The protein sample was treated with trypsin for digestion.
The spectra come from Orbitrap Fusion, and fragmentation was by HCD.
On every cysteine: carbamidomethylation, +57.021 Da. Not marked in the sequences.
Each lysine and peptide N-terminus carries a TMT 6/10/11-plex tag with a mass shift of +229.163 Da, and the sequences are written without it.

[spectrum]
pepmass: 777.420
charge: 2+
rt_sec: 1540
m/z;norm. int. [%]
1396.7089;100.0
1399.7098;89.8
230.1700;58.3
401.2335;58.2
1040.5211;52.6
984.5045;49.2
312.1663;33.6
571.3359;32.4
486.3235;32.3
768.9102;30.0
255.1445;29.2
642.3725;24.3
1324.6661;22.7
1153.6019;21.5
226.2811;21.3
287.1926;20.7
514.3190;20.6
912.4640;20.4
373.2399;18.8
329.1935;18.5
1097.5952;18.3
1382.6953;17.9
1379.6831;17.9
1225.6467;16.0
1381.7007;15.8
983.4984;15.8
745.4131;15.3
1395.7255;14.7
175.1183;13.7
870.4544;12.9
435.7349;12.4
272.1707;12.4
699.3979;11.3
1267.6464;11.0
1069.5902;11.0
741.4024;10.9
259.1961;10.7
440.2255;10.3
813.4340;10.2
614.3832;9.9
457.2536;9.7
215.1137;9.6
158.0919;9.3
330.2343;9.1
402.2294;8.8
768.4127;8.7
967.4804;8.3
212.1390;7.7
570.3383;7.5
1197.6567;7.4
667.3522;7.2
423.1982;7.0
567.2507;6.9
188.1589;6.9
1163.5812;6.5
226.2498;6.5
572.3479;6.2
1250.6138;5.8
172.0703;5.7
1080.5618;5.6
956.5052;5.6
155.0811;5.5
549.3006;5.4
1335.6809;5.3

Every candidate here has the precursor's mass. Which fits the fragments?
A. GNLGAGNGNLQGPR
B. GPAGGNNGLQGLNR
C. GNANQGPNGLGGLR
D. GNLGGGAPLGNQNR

Candidate A. Matched b and y ions: 22 for A, 3 for B, 6 for C and 9 for D.

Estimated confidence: 99%
Explained peaks:
175.1183  y1 +R
272.1707  y2 +P
329.1935  y3 +G
457.2536  y4 +Q
570.3383  y5 +L
741.4024  y7 +GN
912.4640  y9 +GN
983.4984  y10 +A
1040.5211  y11 +G
1153.6019  y12 +L
1267.6464  y13 +N
287.1926  b1 +G
401.2335  b2 +N
514.3190  b3 +L
571.3359  b4 +G
642.3725  b5 +A
699.3979  b6 +G
813.4340  b7 +N
870.4544  b8 +G
984.5045  b9 +N
1097.5952  b10 +L
1225.6467  b11 +Q
158.0919  y1-NH3
255.1445  y2-NH3
312.1663  y3-NH3
440.2255  y4-NH3
667.3522  y6-NH3
1250.6138  y13-NH3
967.4804  b9-NH3
1080.5618  b10-NH3
259.1961  a1
373.2399  a2
486.3235  a3
614.3832  a5
956.5052  a9
1069.5902  a10
1197.6567  a11
768.4127  precursor-H2O²⁺
768.9102  precursor-NH3²⁺
155.0811  int(GP)
172.0703  int(GN)
230.1700  tag ion